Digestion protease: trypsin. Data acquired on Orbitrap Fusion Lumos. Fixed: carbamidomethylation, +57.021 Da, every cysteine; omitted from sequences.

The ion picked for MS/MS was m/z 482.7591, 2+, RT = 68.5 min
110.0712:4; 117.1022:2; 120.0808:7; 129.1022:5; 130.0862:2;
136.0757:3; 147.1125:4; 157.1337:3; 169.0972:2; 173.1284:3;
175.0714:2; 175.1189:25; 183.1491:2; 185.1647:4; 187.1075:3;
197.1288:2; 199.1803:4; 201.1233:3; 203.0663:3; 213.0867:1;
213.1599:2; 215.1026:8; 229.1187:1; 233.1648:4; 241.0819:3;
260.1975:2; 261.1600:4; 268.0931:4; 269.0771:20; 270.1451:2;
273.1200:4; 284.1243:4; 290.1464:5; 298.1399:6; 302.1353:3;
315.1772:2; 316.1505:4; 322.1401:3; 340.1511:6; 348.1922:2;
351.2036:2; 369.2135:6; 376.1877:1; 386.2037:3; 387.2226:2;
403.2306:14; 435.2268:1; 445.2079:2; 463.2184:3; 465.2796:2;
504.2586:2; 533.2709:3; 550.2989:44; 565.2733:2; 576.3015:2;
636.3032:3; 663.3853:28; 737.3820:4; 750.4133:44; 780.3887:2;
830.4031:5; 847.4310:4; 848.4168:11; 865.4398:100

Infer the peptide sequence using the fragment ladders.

The precursor ion at m/z 482.7591 carries charge 2+, so its neutral mass is 963.504 Da.

y-ion ladder, read starting at the C-terminus, from H2O plus a proton (19.018):
y1 175.1189: +156.1011 = R
y2 290.1464: +115.0275 = D
y3 403.2306: +113.0842 = L/I
y4 550.2989: +147.0683 = F
y5 663.3853: +113.0864 = L/I
y6 750.4133: +87.0280 = S
y7 865.4398: +115.0265 = tentatively D
Spacing between the final y ion and MH+: 99.07 = V

b fragments, read from the N-terminus, starting with one proton (1.007):
b2 215.1026: +214.0953 = a gap that could be D + V
b3 302.1353: +87.0327 = S

Together the steps give V(115.0265 Da)SLFLDR, with each open stretch written as its mass. Any L could be I.

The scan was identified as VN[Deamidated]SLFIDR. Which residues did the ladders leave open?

115.0265 = N[Deamidated] (calculated 115.027)
Total: 963.503 Da calculated, 963.504 Da from the precursor.

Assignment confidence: confident
Peak assignments: 120.0808 immonium F | 173.1284 int(SL-28) | 175.0714 int(N[Deamidated]S-28) | 175.1189 y_1 | 187.1075 a_2 | 201.1233 int(SL) | 203.0663 int(N[Deamidated]S) | 215.1026 b_2 | 229.1187 int(ID) | 233.1648 int(LF-28) | 261.1600 int(LF) | 273.1200 y_2-17 | 284.1243 b_3-18 | 290.1464 y_2 | 298.1399 int(N[Deamidated]SL-18) | 302.1353 b_3 | 316.1505 int(N[Deamidated]SL) | 348.1922 int(SLF) | 376.1877 int(FID) | 386.2037 y_3-17 | 403.2306 y_3 | 463.2184 int(N[Deamidated]SLF) | 533.2709 y_4-17 | 550.2989 y_4 | 663.3853 y_5 | 750.4133 y_6 | 847.4310 y_7-18 | 848.4168 y_7-17 | 865.4398 y_7